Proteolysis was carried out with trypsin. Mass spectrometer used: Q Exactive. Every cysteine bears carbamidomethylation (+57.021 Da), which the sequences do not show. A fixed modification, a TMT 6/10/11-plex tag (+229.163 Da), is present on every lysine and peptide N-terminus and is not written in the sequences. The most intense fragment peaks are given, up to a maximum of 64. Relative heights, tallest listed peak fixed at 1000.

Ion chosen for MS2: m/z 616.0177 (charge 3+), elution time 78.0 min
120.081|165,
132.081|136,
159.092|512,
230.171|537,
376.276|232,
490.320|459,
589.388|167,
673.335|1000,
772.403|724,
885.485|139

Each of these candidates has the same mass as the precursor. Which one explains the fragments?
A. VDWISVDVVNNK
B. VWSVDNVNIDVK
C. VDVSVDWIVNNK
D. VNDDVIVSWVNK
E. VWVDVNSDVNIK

VNDDVIVSWVNK, labeled D. The b and y ion matches total 2 for A, 1 for B, 2 for C, 6 for D and 1 for E.

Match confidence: 99%
Peak identities:
159.092 imm(W)
230.171 cleaved tag
376.276 y1
490.320 y2
589.388 y3
673.335 b4
772.403 b5
885.485 b6